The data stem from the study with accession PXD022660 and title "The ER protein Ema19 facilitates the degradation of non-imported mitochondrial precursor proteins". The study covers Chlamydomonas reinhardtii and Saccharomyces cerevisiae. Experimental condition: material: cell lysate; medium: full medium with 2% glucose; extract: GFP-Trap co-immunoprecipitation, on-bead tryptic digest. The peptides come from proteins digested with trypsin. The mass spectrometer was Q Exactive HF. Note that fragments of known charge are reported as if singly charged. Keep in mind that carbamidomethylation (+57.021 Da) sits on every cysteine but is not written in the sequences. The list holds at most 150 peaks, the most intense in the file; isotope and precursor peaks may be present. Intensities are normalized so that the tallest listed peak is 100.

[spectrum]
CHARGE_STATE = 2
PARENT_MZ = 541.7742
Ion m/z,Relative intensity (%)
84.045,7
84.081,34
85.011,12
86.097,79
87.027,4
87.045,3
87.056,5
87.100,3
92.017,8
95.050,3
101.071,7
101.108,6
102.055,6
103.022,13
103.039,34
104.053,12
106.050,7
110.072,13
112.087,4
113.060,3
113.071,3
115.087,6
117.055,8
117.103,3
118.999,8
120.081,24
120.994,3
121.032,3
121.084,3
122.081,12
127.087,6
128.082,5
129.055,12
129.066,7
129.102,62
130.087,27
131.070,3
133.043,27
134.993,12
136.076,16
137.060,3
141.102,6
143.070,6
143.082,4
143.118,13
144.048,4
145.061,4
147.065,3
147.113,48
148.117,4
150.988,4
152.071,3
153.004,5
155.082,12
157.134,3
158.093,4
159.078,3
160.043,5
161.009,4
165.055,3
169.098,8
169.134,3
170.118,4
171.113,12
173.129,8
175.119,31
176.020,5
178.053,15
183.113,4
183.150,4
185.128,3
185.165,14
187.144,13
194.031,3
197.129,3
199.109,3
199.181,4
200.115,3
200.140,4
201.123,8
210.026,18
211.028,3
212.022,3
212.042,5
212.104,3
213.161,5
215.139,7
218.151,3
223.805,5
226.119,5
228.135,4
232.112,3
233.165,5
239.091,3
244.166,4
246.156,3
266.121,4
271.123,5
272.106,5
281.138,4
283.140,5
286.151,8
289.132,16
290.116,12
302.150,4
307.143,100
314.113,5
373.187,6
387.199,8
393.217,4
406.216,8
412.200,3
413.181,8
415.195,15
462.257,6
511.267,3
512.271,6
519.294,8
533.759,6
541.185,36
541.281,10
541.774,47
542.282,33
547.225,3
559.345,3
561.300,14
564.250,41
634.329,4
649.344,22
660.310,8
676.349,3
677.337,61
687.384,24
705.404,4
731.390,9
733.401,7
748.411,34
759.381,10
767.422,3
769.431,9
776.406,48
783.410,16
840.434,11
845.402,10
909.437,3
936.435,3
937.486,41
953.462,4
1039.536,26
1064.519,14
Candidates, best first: {"[+43.0058]-RYSNLVCK": 0.80}
Peak labels: 84.081 (K-NH3 immonium); 86.097 (L/I immonium); 87.056 (N immonium); 101.108 (K immonium); 112.087 (R-NH3 immonium); 129.102 (y1-H2O); 130.087 (y1-NH3); 133.043 (C(cam) immonium); 136.076 (Y immonium); 147.113 (y1); 148.117 (y1 iso1); 200.115 (b1); 289.132 (y2-H2O); 290.116 (y2-NH3); 307.143 (y2); 406.216 (y3); 519.294 (y4); 541.774 (p++); 547.225 (b4-NH3); 564.250 (b4); 649.344 (a5); 660.310 (b5-NH3); 677.337 (b5); 748.411 (a6); 759.381 (b6-NH3); 776.406 (b6); 936.435 (b7)